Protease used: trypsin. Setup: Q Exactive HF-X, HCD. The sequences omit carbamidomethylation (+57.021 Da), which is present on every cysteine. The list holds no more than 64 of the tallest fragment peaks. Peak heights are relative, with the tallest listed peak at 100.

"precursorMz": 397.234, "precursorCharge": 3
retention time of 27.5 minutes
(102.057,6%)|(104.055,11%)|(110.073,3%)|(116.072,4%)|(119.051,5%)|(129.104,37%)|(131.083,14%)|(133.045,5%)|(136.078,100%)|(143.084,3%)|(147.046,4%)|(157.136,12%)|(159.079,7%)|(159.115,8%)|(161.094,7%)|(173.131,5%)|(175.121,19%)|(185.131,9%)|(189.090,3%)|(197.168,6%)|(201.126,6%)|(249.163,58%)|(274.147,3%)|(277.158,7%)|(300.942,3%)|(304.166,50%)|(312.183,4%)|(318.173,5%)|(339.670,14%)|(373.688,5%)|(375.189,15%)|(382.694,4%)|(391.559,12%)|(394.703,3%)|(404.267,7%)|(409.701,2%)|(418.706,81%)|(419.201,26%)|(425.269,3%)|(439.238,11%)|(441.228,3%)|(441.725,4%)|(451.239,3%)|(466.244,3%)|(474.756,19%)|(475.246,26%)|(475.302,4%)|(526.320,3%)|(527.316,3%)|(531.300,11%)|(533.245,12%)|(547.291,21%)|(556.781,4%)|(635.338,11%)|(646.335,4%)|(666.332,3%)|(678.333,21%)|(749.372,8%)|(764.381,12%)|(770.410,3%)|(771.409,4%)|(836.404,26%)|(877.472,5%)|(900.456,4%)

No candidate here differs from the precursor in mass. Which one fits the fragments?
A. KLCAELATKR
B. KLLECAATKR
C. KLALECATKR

C, namely KLALECATKR.

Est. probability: 99%
Fragment matches:
immonium E 102.057
immonium C(cam) 133.045
y(1) 175.121
y(5)^2+ 318.173
y(6)-H2O^2+ 373.688
y(6)^2+ 382.694
parent-NH3^3+ 391.559
y(3) 404.267
y(7)^2+ 439.238
y(8)-NH3^2+ 466.244
y(8)^2+ 474.756
y(4) 475.302
y(9)^2+ 531.300
y(5) 635.338
y(6) 764.381
y(7) 877.472